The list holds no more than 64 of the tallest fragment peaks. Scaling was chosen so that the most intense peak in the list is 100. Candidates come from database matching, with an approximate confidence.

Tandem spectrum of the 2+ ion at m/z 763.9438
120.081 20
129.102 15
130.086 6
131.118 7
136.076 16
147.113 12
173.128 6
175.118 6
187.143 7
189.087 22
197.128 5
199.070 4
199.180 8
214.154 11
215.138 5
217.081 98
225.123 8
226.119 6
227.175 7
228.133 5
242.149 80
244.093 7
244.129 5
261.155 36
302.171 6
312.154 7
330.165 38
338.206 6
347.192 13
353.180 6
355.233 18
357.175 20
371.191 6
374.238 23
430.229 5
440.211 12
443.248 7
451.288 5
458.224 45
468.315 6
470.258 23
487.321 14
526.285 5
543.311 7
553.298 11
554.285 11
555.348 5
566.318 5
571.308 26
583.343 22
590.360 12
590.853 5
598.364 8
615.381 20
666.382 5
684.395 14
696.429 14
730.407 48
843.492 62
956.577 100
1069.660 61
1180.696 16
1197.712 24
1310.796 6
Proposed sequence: SEIQILIDQLLNK
Assignment confidence: confident
Modified residues: none; Elemental formula: C68H119N17O22; Theoretical neutral mass: 1525.8716 Da; Precursor mass error: +1.0 ppm; Backbone bonds with an ion: 11 of 12; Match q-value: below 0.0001; Neutral mass: 1525.873 Da; Stretches of unproven order: S1-E2
Peak labels: 129.102 is y1-H2O | 130.086 is y1-NH3 | 147.113 is y1 | 189.087 is a2 | 199.070 is b2-H2O | 199.180 is internal-IL-CO | 214.154 is internal-IQ-CO | 217.081 is b2 | 227.175 is internal-IL | 228.133 is internal-LN | 242.149 is internal-IQ | 244.093 is internal-DQ | 244.129 is y2-NH3 | 261.155 is y2 | 302.171 is a3 | 312.154 is b3-H2O | 330.165 is b3 | 353.180 is internal-EIQ-H2O | 355.233 is internal-IQI | 357.175 is internal-IDQ | 371.191 is internal-EIQ | 374.238 is y3 | 430.229 is a4 | 440.211 is b4-H2O | 458.224 is b4 | 468.315 is internal-IQIL | 470.258 is internal-LIDQ | 487.321 is y4 | 543.311 is a5 | 553.298 is b5-H2O | 554.285 is b5-NH3 | 571.308 is b5 | 590.360 is y10-H2O 2+ | 590.853 is y10-NH3 2+ | 615.381 is y5 | 666.382 is b6-H2O | 684.395 is b6 | 730.407 is y6 | 843.492 is y7 | 956.577 is y8 | 1069.660 is y9 | 1180.696 is y10-NH3 | 1197.712 is y10 | 1310.796 is y11

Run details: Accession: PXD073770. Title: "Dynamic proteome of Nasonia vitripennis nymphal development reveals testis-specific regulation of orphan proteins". Species sampled: Nasonia vitripennis. The enzyme used for digestion was trypsin. Measurements were performed with Q Exactive HF as the instrument.